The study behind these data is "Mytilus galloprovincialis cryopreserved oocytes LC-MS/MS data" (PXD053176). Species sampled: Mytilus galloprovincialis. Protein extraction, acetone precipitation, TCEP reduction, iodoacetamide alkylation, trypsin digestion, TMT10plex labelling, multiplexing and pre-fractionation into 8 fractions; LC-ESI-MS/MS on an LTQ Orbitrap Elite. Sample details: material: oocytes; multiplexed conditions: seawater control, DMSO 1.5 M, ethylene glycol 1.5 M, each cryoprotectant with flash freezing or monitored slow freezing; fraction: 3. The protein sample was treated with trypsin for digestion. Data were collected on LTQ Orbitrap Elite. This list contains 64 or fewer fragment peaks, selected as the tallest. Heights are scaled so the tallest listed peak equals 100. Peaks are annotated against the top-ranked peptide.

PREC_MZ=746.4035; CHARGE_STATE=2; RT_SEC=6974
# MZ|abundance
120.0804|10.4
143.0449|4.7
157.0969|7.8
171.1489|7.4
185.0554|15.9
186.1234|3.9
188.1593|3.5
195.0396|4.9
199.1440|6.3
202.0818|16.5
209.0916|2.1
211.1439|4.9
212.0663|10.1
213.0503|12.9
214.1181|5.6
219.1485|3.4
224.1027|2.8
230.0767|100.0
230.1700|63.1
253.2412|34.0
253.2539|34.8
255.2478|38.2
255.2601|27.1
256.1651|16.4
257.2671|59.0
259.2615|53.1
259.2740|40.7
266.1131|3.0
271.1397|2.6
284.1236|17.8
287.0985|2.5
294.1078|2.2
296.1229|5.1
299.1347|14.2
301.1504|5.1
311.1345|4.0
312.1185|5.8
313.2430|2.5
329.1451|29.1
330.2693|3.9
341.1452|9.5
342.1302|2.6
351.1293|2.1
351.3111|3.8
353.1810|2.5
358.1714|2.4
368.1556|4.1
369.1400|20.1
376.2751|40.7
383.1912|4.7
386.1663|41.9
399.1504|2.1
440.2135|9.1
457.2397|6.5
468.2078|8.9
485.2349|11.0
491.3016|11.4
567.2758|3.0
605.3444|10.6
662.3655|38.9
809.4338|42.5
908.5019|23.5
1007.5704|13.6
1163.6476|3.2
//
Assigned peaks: y1+ at 376.2751 | y2+ at 491.3016 | y3+ at 605.3444 | y4+ at 662.3655 | y5+ at 809.4338 | y6+ at 908.5019 | y7+ at 1007.5704 | b2+ at 230.0767 | b3+ at 329.1451 | b4+ at 386.1663 | b5+ at 485.2349 | b2-H2O+ at 212.0663 | b2-NH3+ at 213.0503 | b3-H2O+ at 311.1345 | b3-NH3+ at 312.1185 | b4-H2O+ at 368.1556 | b4-NH3+ at 369.1400 | b5-NH3+ at 468.2078 | b6-NH3+ at 567.2758 | a2+ at 202.0818 | a3+ at 301.1504 | a4+ at 358.1714 | a5+ at 457.2397 | int VG at 157.0969 | int VV-CO at 171.1489 | int NV-CO at 186.1234 | int VV at 199.1440 | int NV at 214.1181 | int VGV at 256.1651 | int NVG at 271.1397 | int GND at 287.0985 | F immonium at 120.0804 | whole tag at 230.1700
Peptide: DNVGVVVFGNDK(+229.16) [99%]
Mods: a TMT 6/10/11-plex tag on K12; Precursor error: -0.5 ppm; Bonds covered: 10 of 11; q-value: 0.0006; Protein match: ATP synthase subunit alpha (MGAL_10B056553, A0A8B6CRC1); Species: Mytilus galloprovincialis; Observed mass: 1490.792 Da; Order not shown by the fragments: D1-N2